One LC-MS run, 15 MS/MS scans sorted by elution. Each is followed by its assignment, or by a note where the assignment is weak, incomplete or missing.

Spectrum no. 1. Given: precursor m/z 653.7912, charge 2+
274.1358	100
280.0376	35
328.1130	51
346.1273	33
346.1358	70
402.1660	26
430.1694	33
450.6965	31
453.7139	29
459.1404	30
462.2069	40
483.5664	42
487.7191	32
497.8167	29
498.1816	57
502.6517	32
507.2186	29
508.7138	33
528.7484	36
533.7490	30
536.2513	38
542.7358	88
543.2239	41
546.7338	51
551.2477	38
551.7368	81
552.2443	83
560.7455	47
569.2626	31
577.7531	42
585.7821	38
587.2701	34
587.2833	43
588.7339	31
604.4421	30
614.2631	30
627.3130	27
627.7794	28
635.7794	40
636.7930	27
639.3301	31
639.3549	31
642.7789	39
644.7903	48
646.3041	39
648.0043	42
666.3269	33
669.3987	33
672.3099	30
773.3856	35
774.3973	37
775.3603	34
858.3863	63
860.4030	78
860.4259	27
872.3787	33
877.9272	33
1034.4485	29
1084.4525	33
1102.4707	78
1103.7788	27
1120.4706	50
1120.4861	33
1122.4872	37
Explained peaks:
mz,ion
274.1358,y3
773.3856,y7
860.4030,y8
346.1273,b3
1120.4706,b10
560.7455,b10 2+
627.3130,y6-H2O
328.1130,b3-H2O
508.7138,b9-NH3 2+
1102.4707,b10-H2O
551.7368,b10-H2O 2+
644.7903,precursor-H2O 2+
Sequence: ETDTSQKDQSPA
Assignment confidence: 0.75
Alternative assignments: something unlisted (prob. 0.25)

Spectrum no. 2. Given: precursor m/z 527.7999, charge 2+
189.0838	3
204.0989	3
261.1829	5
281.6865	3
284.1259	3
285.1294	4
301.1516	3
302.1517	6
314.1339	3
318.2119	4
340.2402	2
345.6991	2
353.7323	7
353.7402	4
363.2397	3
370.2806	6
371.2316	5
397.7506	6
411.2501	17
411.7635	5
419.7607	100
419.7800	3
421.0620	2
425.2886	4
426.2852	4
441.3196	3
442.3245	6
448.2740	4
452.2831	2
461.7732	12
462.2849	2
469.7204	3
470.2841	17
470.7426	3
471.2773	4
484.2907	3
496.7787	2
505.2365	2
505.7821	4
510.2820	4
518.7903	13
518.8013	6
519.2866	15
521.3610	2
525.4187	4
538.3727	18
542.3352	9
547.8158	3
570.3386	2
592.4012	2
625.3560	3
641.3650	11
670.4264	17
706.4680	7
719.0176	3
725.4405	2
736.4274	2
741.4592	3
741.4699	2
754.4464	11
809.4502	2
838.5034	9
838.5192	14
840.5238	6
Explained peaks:
mz,ion
204.0989,y2
301.1516,y3
542.3352,y5
670.4264,y6
741.4592,y7
371.2316,y7 2+
838.5192,y8
419.7607,y8 2+
470.2841,y9 2+
314.1339,b3
641.3650,b6
754.4464,b7
461.7732,b9 2+
284.1259,y3-NH3
411.2501,y8-NH3 2+
736.4274,b7-H2O
189.0838,a2
518.7903,precursor-H2O 2+
519.2866,precursor-NH3 2+
370.2806,internal KKI
425.2886,internal PAKK
441.3196,internal AKKI
538.3727,internal PAKKI
Sequence: DTPAKKIPAN
Assignment confidence: 0.99
Alternative assignments: none
Precursor error: +3.2 ppm; Matched intensity: 65%; Residues the ladder does not order: none

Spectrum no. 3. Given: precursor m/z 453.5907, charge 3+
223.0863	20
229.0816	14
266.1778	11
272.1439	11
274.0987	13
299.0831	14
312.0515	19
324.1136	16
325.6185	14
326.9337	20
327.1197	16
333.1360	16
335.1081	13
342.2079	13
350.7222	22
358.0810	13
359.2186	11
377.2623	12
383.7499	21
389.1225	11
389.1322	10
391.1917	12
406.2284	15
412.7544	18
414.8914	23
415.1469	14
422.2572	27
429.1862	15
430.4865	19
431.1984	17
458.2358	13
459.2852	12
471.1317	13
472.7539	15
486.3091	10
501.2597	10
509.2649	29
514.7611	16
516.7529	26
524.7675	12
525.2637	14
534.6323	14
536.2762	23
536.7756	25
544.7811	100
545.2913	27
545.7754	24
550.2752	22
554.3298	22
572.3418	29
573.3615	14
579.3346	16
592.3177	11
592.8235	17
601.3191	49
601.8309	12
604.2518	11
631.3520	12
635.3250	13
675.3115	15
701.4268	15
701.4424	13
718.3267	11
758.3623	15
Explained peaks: none made
Sequence: unknown

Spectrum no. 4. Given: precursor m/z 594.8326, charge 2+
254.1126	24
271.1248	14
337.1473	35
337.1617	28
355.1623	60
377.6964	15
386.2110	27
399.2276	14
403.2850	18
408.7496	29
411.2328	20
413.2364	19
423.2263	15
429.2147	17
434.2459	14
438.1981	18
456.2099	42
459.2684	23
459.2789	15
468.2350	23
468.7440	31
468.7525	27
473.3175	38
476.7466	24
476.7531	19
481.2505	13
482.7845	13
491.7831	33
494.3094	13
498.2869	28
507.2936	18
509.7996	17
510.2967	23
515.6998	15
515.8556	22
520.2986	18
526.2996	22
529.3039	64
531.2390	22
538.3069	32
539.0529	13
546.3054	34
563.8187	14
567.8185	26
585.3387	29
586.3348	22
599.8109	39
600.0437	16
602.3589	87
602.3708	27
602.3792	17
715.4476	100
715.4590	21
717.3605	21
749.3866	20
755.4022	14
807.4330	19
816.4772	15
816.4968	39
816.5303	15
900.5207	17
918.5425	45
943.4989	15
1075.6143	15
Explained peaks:
mz,ion
473.3175,y4
602.3589,y5
715.4476,y6
816.4968,y7
408.7496,y7 2+
459.2789,y8 2+
509.7996,y9 2+
1075.6143,y10
538.3069,y10 2+
585.3387,y5-NH3
900.5207,y8-NH3
529.3039,y10-H2O 2+
254.1126,b3-H2O
355.1623,b4-H2O
456.2099,b5-H2O
Sequence: [Acetyl]-AGTTTIEAVKR
Assignment confidence: 0.99
Alternative assignments: none
Precursor error: -0.3 ppm; Matched intensity: 37%; Residues the ladder does not order: A8-R11

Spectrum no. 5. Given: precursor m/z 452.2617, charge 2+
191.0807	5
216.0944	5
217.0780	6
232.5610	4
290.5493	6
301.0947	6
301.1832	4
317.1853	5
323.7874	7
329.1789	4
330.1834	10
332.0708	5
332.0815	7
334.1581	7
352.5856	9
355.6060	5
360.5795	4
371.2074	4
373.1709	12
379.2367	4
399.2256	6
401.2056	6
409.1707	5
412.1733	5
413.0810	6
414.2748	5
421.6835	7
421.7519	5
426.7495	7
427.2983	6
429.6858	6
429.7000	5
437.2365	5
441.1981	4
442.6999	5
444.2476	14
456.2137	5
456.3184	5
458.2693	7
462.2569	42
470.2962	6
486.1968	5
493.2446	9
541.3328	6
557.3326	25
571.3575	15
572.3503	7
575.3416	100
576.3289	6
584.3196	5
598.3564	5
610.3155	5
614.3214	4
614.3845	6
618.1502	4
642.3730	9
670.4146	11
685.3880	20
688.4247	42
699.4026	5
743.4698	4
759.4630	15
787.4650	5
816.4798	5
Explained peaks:
mz,ion
334.1581,y3
462.2569,y4
575.3416,y5
688.4247,y6
759.4630,y7
816.4798,y8
216.0944,b3
329.1789,b4
685.3880,b7
444.2476,y4-H2O
557.3326,y5-H2O
670.4146,y6-H2O
470.2962,internal LLKD
Sequence: SGALLKDTV
Assignment confidence: 0.65
Alternative assignments: SQLLEKVS (prob. 0.20); NTLIKDLS (prob. 0.10)
Another sequence also explains some of the peaks.

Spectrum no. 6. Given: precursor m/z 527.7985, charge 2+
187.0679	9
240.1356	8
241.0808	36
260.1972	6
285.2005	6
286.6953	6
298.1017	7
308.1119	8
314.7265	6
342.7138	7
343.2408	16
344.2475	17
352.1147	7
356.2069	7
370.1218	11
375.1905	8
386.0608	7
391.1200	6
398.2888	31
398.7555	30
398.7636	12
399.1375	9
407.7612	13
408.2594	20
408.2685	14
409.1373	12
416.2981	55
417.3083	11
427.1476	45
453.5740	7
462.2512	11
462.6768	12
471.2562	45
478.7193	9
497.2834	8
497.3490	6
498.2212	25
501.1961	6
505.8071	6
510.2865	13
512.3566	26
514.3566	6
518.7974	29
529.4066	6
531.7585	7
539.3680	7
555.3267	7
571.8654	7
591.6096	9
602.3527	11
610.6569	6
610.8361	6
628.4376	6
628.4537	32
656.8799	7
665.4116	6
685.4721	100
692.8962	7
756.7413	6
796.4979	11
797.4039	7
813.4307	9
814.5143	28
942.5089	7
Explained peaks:
mz,ion
260.1972,y2
416.2981,y3
628.4537,y5
314.7265,y5 2+
685.4721,y6
343.2408,y6 2+
814.5143,y7
407.7612,y7 2+
241.0808,b2
370.1218,b3
427.1476,b4
462.2512,b8 2+
398.2888,y3-H2O
512.3566,y4-NH3
796.4979,y7-H2O
398.7555,y7-H2O 2+
352.1147,b3-H2O
409.1373,b4-H2O
518.7974,precursor-H2O 2+
Sequence: [Gln->pyro-Glu]-QEEGVIRKL
Assignment confidence: 0.95
Alternative assignments: none
Precursor error: +0.6 ppm; Matched intensity: 54%; Residues the ladder does not order: Q1-E2, V5-I6

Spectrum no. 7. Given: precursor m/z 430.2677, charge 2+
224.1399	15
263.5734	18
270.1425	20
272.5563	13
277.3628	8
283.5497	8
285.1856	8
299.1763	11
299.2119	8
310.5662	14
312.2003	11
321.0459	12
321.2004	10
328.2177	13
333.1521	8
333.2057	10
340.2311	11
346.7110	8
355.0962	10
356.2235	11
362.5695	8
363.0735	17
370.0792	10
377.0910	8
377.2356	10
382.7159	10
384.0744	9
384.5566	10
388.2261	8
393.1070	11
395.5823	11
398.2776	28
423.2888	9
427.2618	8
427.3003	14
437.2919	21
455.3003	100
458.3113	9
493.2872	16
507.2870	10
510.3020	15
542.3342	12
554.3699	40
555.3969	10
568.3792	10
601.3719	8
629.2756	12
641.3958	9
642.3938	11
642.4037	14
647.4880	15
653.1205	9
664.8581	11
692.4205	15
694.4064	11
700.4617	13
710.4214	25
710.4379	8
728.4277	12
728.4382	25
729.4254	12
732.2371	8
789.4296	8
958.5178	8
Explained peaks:
mz,ion
299.2119,b3
356.2235,b4
455.3003,b5
554.3699,b6
641.3958,b7
321.2004,b7 2+
728.4277,b8
437.2919,b5-H2O
312.2003,b7-H2O 2+
710.4214,b8-H2O
427.3003,a5
Sequence: KGLGVVSSI
Assignment confidence: 0.85
Alternative assignments: something unlisted (prob. 0.15)
Precursor error: +3.9 ppm; Matched intensity: 30%; Residues the ladder does not order: K1-L3

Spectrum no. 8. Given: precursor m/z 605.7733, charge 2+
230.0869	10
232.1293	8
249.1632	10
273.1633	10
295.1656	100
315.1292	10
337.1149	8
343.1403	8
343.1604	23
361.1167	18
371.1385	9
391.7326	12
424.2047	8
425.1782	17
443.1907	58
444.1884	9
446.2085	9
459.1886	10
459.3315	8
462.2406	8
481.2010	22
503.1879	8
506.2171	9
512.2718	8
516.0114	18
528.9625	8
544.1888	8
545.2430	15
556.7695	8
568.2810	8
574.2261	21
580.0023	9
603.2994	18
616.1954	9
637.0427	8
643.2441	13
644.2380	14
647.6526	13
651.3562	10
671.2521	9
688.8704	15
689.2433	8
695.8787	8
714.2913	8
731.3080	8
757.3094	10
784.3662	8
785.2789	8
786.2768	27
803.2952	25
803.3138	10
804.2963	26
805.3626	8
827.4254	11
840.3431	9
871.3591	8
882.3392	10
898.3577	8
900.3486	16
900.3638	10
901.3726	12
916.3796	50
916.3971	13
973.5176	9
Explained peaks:
mz,ion
295.1656,y2
315.1292,b3
443.1907,b4
574.2261,b5
803.2952,b7
916.3796,b8
425.1782,b4-H2O
785.2789,b7-H2O
786.2768,b7-NH3
343.1604,internal DNL
361.1167,internal MDN
503.1879,internal DQQM
804.2963,b7 M+1
Sequence: ADQQMDNLYL
Assignment confidence: 0.95
Alternative assignments: none
Precursor error: -1.3 ppm; Matched intensity: 43%; Residues the ladder does not order: A1-Q3, D6-N7, Y9-L10

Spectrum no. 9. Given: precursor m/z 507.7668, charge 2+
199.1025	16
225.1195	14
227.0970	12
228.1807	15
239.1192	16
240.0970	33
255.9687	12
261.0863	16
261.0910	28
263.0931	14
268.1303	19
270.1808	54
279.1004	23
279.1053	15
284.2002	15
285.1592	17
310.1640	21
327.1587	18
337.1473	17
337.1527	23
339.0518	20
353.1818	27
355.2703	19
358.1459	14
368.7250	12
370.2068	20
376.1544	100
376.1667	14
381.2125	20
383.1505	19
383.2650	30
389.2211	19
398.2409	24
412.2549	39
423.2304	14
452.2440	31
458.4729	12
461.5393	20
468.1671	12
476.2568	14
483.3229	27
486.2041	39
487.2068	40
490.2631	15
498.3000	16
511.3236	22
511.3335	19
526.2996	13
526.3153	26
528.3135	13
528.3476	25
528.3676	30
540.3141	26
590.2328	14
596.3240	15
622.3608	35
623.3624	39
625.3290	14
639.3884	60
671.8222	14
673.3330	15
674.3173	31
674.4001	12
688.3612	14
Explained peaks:
mz,ion
279.1004,y2
376.1544,y3
270.1808,b3
383.2650,b4
511.3236,b5
639.3884,b6
261.0910,y2-H2O
358.1459,y3-H2O
486.2041,y4-H2O
622.3608,b6-NH3
355.2703,a4
370.2068,internal LQQ
412.2549,internal GLLQ
Sequence: VGLLQQPEM
Assignment confidence: 0.90
Alternative assignments: none
Precursor error: -2.5 ppm; Matched intensity: 33%; Residues the ladder does not order: V1-L3, E8-M9

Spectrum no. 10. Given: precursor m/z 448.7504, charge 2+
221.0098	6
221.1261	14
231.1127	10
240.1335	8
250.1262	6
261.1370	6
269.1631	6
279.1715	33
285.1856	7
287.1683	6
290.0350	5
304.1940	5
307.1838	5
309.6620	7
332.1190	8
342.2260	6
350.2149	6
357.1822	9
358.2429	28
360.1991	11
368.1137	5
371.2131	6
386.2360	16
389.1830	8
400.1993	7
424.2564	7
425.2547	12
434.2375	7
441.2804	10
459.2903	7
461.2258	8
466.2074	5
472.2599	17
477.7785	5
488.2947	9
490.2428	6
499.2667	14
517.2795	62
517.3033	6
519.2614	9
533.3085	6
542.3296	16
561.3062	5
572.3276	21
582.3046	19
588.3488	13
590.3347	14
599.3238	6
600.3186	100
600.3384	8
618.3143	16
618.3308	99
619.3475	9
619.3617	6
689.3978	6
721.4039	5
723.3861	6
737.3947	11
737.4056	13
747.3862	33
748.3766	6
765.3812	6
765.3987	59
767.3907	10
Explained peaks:
mz,ion
279.1715,y2
287.1683,b3
386.2360,b4
517.2795,b5
618.3308,b6
309.6620,b6 2+
765.3987,b7
269.1631,b3-H2O
499.2667,b5-H2O
600.3186,b6-H2O
747.3862,b7-H2O
748.3766,b7-NH3
358.2429,a4
590.3347,a6
737.4056,a7
389.1830,internal GTVM
Sequence: KGTVMTFL
Assignment confidence: 0.80
Alternative assignments: something unlisted (prob. 0.20)

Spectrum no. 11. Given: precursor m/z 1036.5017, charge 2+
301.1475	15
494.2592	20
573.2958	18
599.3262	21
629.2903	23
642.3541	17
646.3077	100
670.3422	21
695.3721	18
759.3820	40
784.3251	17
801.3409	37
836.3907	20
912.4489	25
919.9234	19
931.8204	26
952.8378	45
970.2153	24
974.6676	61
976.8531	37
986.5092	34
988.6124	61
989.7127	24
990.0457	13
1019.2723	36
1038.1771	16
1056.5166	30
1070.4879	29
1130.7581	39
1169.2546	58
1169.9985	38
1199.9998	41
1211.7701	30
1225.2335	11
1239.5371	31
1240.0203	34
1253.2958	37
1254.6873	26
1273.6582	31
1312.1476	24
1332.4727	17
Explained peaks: none made
Sequence: no confident match

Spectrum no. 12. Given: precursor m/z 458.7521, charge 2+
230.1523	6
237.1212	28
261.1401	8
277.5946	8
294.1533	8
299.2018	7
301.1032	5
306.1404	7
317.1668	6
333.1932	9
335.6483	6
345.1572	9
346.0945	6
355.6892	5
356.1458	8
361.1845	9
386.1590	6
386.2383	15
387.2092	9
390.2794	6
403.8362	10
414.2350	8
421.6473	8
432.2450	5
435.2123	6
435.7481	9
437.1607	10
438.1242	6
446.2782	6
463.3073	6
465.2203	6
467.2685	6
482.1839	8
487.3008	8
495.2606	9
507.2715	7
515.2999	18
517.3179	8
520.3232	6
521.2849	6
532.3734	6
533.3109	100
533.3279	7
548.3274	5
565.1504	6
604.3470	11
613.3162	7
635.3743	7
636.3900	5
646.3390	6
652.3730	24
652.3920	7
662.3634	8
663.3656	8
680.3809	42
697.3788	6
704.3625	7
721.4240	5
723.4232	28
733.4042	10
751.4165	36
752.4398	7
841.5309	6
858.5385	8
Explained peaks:
mz,ion
237.1212,y2
386.2383,b4
533.3109,b5
680.3809,b6
751.4165,b7
515.2999,b5-H2O
662.3634,b6-H2O
733.4042,b7-H2O
723.4232,a7
495.2606,internal LSFF
Sequence: KGLSFFAF
Assignment confidence: 0.85
Alternative assignments: something unlisted (prob. 0.15)
Precursor error: +4.6 ppm; Matched intensity: 43%; Residues the ladder does not order: K1-S4

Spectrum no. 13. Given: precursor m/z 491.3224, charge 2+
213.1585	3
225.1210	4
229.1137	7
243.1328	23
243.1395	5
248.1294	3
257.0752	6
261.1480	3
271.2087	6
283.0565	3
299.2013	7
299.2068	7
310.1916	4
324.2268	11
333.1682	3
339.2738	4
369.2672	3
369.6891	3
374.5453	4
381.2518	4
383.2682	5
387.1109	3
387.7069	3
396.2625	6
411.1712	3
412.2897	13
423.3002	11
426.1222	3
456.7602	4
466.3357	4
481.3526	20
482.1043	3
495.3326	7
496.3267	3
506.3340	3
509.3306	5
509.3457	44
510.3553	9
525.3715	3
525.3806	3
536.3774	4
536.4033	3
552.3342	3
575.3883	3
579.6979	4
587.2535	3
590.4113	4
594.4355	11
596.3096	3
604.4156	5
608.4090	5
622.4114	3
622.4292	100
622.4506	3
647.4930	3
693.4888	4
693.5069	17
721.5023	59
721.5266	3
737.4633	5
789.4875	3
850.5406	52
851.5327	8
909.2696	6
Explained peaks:
mz,ion
261.1480,y2
299.2068,b3
396.2625,b4
509.3457,b5
622.4292,b6
721.5023,b7
850.5406,b8
243.1328,y2-H2O
604.4156,b6-H2O
271.2087,a3
481.3526,a5
594.4355,a6
693.5069,a7
213.1585,internal LV
324.2268,internal LPI
381.2518,internal GLPI
423.3002,internal PILV
Sequence: KGLPILVEL
Assignment confidence: 0.95
Alternative assignments: none
Precursor error: +3.3 ppm; Matched intensity: 66%; Residues the ladder does not order: K1-L3

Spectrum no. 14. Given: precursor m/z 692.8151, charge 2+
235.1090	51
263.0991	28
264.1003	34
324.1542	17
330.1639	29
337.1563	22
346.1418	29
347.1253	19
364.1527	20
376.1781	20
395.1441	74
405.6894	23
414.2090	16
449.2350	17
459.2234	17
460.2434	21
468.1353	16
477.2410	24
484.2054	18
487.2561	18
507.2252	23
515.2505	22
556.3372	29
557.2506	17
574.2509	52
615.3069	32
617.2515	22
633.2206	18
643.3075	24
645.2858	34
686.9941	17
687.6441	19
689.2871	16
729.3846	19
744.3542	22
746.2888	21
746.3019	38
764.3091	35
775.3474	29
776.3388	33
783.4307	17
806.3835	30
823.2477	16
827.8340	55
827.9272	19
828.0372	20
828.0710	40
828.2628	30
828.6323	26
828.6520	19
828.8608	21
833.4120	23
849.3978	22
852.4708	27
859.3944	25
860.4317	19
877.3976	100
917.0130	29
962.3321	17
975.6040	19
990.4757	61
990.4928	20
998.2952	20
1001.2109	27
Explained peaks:
mz,ion
264.1003,y2
395.1441,y3
263.0991,b2
364.1527,b3
477.2410,b4
764.3091,b7
877.3976,b8
990.4757,b9
775.3474,y7-H2O
776.3388,y7-NH3
346.1418,b3-H2O
459.2234,b4-H2O
574.2509,b5-H2O
689.2871,b6-H2O
746.3019,b7-H2O
859.3944,b8-H2O
235.1090,a2
849.3978,a8
330.1639,internal TLD
Sequence: DFTLDDGLLMMN
Assignment confidence: 0.95
Alternative assignments: none
Precursor error: +7.7 ppm; Matched intensity: 41%; Residues the ladder does not order: D1-F2, D5-G7, M11-N12

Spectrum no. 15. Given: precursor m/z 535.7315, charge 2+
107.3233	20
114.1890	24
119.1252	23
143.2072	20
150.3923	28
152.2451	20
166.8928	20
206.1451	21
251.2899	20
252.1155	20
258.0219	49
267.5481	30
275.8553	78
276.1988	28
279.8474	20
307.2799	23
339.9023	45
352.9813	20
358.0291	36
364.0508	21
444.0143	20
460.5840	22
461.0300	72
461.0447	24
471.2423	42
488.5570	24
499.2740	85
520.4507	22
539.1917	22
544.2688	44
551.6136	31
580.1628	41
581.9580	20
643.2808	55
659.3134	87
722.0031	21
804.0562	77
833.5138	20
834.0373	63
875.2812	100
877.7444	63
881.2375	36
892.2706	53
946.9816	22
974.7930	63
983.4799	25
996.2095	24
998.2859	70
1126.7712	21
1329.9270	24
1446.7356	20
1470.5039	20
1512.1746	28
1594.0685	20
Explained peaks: none made
Sequence: none found

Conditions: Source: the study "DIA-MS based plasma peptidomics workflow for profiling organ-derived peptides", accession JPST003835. The sample analysed here came from Mus musculus. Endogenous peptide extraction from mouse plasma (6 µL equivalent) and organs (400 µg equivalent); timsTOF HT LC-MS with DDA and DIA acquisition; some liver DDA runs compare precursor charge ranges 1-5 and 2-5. Experimental condition: material: plasma; extract: endogenous peptide extract. Keep in mind that nobody digested this sample with a protease before measuring it. Acquired on timsTOF HT.